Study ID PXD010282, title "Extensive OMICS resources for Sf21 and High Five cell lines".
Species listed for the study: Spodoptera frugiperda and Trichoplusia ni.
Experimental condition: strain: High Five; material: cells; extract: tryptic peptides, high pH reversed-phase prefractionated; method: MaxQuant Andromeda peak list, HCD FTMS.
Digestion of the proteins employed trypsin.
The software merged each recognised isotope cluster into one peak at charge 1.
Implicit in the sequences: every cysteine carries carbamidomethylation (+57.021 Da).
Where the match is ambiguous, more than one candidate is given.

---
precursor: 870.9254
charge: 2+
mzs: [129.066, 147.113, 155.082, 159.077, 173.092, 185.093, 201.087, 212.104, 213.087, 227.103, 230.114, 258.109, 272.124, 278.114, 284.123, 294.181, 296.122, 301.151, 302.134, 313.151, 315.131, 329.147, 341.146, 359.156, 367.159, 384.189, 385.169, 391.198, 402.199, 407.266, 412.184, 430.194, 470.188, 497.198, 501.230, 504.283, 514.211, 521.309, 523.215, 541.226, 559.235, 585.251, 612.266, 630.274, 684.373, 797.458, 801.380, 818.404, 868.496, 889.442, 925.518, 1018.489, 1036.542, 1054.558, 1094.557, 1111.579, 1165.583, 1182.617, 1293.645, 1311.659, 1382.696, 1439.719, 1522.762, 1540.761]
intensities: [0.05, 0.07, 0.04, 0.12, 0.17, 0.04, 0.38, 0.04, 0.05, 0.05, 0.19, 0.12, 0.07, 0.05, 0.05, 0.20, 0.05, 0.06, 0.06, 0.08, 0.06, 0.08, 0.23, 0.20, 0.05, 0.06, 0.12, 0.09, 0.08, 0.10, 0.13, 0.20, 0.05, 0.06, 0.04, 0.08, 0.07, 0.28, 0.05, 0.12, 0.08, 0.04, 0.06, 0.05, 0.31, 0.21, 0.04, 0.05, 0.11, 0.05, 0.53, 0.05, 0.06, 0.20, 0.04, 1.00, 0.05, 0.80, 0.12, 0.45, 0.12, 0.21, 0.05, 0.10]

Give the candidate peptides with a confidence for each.
- AETGAEAGEGALYNLFK (99%)

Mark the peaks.
1111.579 (y10); 1182.617 (y11); 925.518 (y8); 1311.659 (y12); 201.087 (b2); 684.373 (y5); 521.309 (y4); 341.146 (b4-H2O); 1439.719 (y14); 797.458 (y6); 294.181 (y2); 359.156 (b4); 1054.558 (y9); 430.194 (b5); 230.114 (int. TGA); 173.092 (a2); 412.184 (b5-H2O); 258.109 (int. GAE); 541.226 (b6-H2O); 1382.696 (y13); 1293.645 (y12-H2O); 159.077 (int. TG); 868.496 (y7); 1540.761 (y15); 407.266 (y3); 391.198 (int. LYN); 504.283 (y4-NH3); 559.235 (b6); 329.147 (int. GAEA); 402.199 (a5); 147.113 (y1); 272.124 (int. AEA); 302.134 (b3); 612.266 (b7-H2O); 315.131 (int. AGEG); 1036.542 (y9-H2O); 1522.762 (y15-H2O); 1165.583 (y11-NH3); 278.114 (int. YN); 630.274 (b7); 129.066 (int. GA); 284.123 (b3-H2O); 212.104 (int. TGA-H2O); 1094.557 (y10-NH3)

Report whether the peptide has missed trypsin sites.
Zero missed sites.

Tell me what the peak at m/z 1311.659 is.
m/z 1311.659 corresponds to y12, i.e. the last 12 residues (EAGEGALYNLFK), charge 1+.